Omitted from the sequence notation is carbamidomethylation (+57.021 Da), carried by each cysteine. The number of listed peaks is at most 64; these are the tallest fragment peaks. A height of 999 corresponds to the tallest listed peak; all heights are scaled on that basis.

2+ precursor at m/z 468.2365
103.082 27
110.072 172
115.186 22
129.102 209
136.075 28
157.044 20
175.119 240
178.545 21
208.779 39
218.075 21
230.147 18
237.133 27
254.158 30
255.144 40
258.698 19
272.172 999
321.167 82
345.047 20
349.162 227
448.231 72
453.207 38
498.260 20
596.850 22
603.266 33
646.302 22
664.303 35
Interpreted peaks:
175.119 → y1 +R
272.172 → y2 +P
349.162 → b3 +(+26.02)-NAH
448.231 → b4 +V
664.303 → b6 +TD
255.144 → y2-NH3
646.302 → b6-H2O
321.167 → a3
237.133 → internal HV
453.207 → internal HVTD
110.072 → imm H
Sequence: (+26.02)-NAHVTDPR (prob. 85%)
Mods: an acetaldehyde adduct on the N-terminus; Share of listed intensity explained: 78%; Protein match: NADH dehydrogenase [ubiquinone] 1 alpha subcomplex subunit 6 (NDUFA6, P56556); Location: 70-77; Protein's organism: Homo sapiens; Measured neutral mass: 934.458 Da

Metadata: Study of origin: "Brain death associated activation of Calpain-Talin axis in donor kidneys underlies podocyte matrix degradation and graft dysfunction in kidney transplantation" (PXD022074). Sample origin: Homo sapiens. The sample: run type: fraction series; material: kidney cortex biopsy, pooled; fraction: gel slice 22. The sample was digested using trypsin. The mass spectrometer used for acquisition was Q Exactive HF.